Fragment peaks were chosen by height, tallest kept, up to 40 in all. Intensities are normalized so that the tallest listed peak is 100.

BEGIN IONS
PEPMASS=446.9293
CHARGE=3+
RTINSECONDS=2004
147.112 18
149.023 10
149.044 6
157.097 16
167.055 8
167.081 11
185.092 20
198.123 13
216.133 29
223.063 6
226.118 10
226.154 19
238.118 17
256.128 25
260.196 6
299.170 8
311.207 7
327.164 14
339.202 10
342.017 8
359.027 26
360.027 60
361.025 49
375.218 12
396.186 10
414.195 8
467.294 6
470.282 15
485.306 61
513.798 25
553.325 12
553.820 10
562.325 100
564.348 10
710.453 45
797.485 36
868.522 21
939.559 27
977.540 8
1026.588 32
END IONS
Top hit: SKPSAASPKPGALK
Est. probability: 99%
Modifications: none
Formula: C59H103N17O18
Precursor mass error: -0.5 ppm
Share of listed intensity explained: 73%
Taxon: Rattus norvegicus
Neutral mass: 1337.766 Da
Order not fixed by the main ion series: S1-K2, P8-K9, P10-A12
Assignments: y1 = 147.112 | y2 = 260.196 | y5 = 485.306 | y7 = 710.453 | y8 = 797.485 | y9 = 868.522 | y10 = 939.559 | y10 2+ = 470.282 | y11 = 1026.588 | y11 2+ = 513.798 | y12 2+ = 562.325 | y12 3+ = 375.218 | b2 = 216.133 | b3 2+ = 157.097 | y12-H2O 2+ = 553.325 | b2-H2O = 198.123 | int PS-H2O = 167.081 | int PS = 185.092 | int PGA = 226.118 | int KP = 226.154 | int PSA-H2O = 238.118 | int PSA = 256.128 | int PSAA = 327.164 | int PGAL = 339.202 | int PSAAS = 414.195 | int PKPGAL = 564.348

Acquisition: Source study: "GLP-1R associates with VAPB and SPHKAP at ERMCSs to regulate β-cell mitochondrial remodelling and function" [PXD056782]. Species of origin: Rattus norvegicus. Sample details: material: beta cell line (insulinoma cells); extract: anti-FLAG co-immunoprecipitate, on-bead tryptic digest. Digestion: trypsin. Instrument: Q Exactive, HCD.